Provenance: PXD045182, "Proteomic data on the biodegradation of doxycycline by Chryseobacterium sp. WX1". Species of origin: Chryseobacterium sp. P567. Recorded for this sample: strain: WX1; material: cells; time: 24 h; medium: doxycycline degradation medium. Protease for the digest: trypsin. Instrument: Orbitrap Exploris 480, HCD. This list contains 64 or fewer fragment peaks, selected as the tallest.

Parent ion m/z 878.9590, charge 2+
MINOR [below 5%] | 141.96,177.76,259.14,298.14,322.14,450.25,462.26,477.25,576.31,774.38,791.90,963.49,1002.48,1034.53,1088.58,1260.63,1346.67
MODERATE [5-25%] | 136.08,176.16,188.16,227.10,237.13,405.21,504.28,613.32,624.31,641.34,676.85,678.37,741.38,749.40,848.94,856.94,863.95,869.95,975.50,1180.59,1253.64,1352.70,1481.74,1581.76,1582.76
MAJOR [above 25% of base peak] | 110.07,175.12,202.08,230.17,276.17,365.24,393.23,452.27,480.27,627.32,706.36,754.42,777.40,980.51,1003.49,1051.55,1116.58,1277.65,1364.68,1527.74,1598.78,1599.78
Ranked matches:
- [TMT6plex]-YSPEAPEIHVETR (very high)
Molecular formula: C75[13C]4H122N19[15N]O25; Theoretical neutral mass: 1755.8995 Da; Mass error: +2.3 ppm; Share of listed intensity explained: 80%; Cleavages seen: 11 of 12; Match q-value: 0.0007; Protein: histidine kinase (EU348_17770, A0A411DRG4); Residues the ladder does not order: P6-E7
Marked peaks:
175.12  y1 +R
276.17  y2 +T
405.21  y3 +E
504.28  y4 +V
641.34  y5 +H
754.42  y6 +I
980.51  y8 +PE
1051.55  y9 +A
1180.59  y10 +E
1277.65  y11 +P
1364.68  y12 +S
393.23  b1 +[TMT6plex]-Y
480.27  b2 +S
706.36  b4 +PE
777.40  b5 +A
1003.49  b7 +PE
1116.58  b8 +I
1253.64  b9 +H
627.32  b9++
1352.70  b10 +V
676.85  b10++
1481.74  b11 +E
741.38  b11++
791.90  b12++ +T
259.14  y2-NH3
624.31  y5-NH3
963.49  y8-NH3
1034.53  y9-NH3
1260.63  y11-NH3
1346.67  y12-H2O
462.26  b2-H2O
365.24  a1
452.27  a2
678.37  a4
749.40  a5
975.50  a7
1088.58  a8
869.95  precursor-H2O++
227.10  int PE
237.13  int HV
298.14  int PEA
477.25  int PEIH
576.31  int PEIHV
110.07  imm H
136.08  imm Y
230.17  whole tag